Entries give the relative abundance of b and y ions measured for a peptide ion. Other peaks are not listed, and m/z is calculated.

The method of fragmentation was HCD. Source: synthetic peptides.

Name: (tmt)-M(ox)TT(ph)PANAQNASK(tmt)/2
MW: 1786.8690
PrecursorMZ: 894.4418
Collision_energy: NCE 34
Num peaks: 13
376.2757 13 y1
377.2056 10 b1
463.3078 14 y2
478.2533 5 b2
534.3448 10 y3
565.3118 3 y9^2+
648.3878 9 y4
776.4464 8 y5
847.4835 12 y6
941.4001 2 b6
961.5264 9 y7
1032.5636 3 y8
1129.6163 100 y9

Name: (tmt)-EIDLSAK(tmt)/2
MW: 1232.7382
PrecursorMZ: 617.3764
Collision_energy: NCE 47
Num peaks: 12
359.2128 100 b1
376.2757 34 y1
447.3128 20 y2
472.2969 16 b2
534.3448 21 y3
587.3238 90 b3
647.4290 16 y4
700.4079 12 b4
762.4559 6 y5
787.4399 9 b5
858.4770 2 b6
875.5400 3 y6

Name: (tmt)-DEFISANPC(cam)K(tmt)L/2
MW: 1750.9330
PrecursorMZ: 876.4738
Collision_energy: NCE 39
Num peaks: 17
345.1971 77 b1
474.2397 100 b2
489.3598 23 y2
621.3082 74 b3
649.3904 8 y3
734.3922 30 b4
746.4432 62 y4
810.9265 3 b10^2+
821.4243 25 b5
860.4861 12 y5
892.4614 12 b6
931.5233 6 y6
1006.5043 19 b7
1018.5553 12 y7
1131.6394 4 y8
1278.7078 2 y9
1407.7504 1 y10

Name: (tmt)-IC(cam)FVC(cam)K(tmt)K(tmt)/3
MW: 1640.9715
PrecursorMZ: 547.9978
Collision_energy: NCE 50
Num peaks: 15
343.2543 75 b1
367.2704 1 y2^2+
376.2757 65 y1
447.2858 2 y3^2+
496.8200 3 y4^2+
503.2849 100 b2
570.3542 3 y5^2+
650.3533 54 b3
733.5336 4 y2
749.4218 23 b4
893.5643 8 y3
909.4524 6 b5
992.6327 5 y4
1139.7010 2 y5
1299.7318 1 y6

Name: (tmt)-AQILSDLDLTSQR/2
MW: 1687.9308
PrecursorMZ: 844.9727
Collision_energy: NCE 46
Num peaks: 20
175.1190 48 y1
301.2073 66 b1
303.1775 8 y2
390.2096 9 y3
429.2659 100 b2
491.2572 8 y4
542.3500 42 b3
604.3413 60 y5
655.4340 18 b4
719.3682 4 y6
742.4661 7 b5
832.4523 18 y7
857.4930 26 b6
947.4792 1 y8
970.5771 2 b7
1034.5112 4 y9
1085.6040 12 b8
1147.5953 3 y10
1260.6794 1 y11
1388.7380 1 y12

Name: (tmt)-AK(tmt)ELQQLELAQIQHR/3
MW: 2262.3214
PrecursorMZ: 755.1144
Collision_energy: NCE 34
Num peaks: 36
175.1190 63 y1
301.2073 14 b1
312.1779 19 y2
329.7362 9 b2^2+
394.2575 78 b3^2+
440.2365 18 y3
450.7996 39 b4^2+
514.8289 85 b5^2+
553.3205 17 y4
578.8582 100 b6^2+
635.4002 39 b7^2+
658.4652 7 b2
681.3791 19 y5
682.3757 6 y11^2+
699.9215 75 b8^2+
752.4162 46 y6
756.4635 24 b9^2+
787.5078 18 b3
791.9821 15 b10^2+
856.0114 7 b11^2+
865.5002 49 y7
900.5919 12 b4
912.5534 2 b12^2+
982.0679 4 y14^2+
994.5428 48 y8
1028.6505 17 b5
1045.1122 11 b14^2+
1107.6270 34 y9
1156.7090 8 b6
1235.6855 19 y10
1269.7931 3 b7
1363.7440 13 y11
1398.8357 5 b8
1476.8281 8 y12
1582.9569 2 b10
1605.8707 4 y13

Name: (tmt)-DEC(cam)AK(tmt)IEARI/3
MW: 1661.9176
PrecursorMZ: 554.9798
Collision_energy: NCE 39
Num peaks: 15
132.1019 5 y1
288.2030 2 y2
345.1971 32 b1
359.2401 55 y3
474.2397 15 b2
488.2827 5 y4
531.7863 73 b5^2+
588.3284 35 b6^2+
595.3499 10 y8^2+
601.3668 8 y5
634.2704 12 b3
652.8497 100 b7^2+
659.8712 25 y9^2+
688.3682 27 b8^2+
705.3075 8 b4

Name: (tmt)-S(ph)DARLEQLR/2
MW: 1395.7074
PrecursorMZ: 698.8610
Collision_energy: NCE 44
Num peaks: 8
175.1190 100 y1
288.2030 8 y2
416.2616 25 y3
443.2669 84 y7^2+
500.7803 3 y8^2+
545.3042 20 y4
658.3882 27 y5
885.5265 12 y7

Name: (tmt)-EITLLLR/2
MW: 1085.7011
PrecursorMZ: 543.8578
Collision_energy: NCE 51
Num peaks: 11
175.1190 93 y1
288.2030 10 y2
359.2128 82 b1
401.2871 5 y3
472.2969 63 b2
514.3712 5 y4
573.3445 100 b3
615.4188 6 y5
686.4286 21 b4
728.5029 6 y6
799.5127 2 b5